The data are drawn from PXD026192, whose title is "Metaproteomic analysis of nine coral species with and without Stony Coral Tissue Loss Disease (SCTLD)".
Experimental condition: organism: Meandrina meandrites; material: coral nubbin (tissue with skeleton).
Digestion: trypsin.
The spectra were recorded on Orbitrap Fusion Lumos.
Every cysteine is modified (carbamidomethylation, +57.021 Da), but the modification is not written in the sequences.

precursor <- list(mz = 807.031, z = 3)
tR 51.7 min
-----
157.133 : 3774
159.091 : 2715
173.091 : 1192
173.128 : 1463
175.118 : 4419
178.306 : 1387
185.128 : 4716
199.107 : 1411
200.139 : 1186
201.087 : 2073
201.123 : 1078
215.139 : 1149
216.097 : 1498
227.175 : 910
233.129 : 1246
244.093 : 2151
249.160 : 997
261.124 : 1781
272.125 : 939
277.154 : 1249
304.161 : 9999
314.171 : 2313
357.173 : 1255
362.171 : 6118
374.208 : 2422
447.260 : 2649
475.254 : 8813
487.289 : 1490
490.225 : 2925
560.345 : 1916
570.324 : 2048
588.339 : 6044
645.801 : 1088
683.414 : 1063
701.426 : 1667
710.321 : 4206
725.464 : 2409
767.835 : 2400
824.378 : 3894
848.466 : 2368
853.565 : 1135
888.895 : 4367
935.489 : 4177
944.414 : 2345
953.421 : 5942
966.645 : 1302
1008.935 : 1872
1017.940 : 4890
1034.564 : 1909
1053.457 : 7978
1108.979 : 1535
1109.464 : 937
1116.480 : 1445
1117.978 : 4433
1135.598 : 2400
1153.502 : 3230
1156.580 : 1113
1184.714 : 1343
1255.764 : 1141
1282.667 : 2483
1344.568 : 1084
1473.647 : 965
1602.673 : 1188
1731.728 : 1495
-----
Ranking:
* LAEAEEELDELESRAEDADER	99%
Modifications: none
Formula: C97H155N27O45
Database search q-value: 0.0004
Residues whose order the peaks leave open: L11-D17, A18-D19
Labelled peaks: 175.118 -> y1; 304.161 -> y2; 490.225 -> y4; 645.801 -> y11++; 710.321 -> y12++; 767.835 -> y13++; 824.378 -> y14++; 888.895 -> y15++; 953.421 -> y16++; 1017.940 -> y17++; 1053.457 -> y18++; 1117.978 -> y19++; 1153.502 -> y20++; 185.128 -> b2; 314.171 -> b3; 944.414 -> y8-NH3; 1008.935 -> y17-H2O++; 1108.979 -> y19-H2O++; 1109.464 -> y19-NH3++; 157.133 -> a2; 173.091 -> AE-CO internal; 201.087 -> AE internal; 272.125 -> AEA internal